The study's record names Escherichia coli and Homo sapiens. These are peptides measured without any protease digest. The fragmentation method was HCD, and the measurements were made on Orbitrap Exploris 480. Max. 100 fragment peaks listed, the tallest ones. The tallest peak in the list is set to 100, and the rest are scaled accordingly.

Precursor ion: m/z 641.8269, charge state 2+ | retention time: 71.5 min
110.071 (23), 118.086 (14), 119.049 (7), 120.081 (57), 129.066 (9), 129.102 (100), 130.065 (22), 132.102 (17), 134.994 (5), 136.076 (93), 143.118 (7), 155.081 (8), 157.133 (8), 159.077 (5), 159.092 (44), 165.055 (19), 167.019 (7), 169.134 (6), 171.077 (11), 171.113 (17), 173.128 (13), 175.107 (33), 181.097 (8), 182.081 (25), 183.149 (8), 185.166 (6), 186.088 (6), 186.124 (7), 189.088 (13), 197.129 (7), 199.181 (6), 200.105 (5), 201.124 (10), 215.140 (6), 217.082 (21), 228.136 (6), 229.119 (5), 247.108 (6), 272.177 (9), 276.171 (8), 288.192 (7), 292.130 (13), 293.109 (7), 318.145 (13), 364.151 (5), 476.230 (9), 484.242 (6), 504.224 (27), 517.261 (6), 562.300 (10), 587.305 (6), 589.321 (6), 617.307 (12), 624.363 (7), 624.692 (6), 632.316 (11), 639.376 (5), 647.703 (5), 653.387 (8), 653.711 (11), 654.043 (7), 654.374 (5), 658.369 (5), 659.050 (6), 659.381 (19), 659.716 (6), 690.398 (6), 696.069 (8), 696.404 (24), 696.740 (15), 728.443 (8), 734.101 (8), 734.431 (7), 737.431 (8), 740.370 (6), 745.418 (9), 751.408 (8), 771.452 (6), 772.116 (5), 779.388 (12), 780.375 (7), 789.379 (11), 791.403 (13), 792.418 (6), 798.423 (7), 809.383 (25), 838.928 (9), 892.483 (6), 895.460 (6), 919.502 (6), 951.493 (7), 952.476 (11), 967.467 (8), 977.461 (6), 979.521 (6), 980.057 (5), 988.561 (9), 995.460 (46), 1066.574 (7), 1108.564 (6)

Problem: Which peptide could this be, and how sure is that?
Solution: TDFKPGYWIGV
Estimated probability: 99%

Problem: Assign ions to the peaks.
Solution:
* 118.086 = y1
* 120.081 = immonium F
* 136.076 = immonium Y
* 159.092 = immonium W
* 175.107 = y2
* 189.088 = a2
* 217.082 = b2
* 288.192 = y3
* 318.145 = int(PGY)
* 364.151 = b3
* 504.224 = int(PGYW)
* 617.307 = int(PGYWI)
* 791.403 = y7
* 809.383 = b7
* 919.502 = y8
* 967.467 = a8
* 977.461 = b8-H2O
* 995.460 = b8
* 1066.574 = y9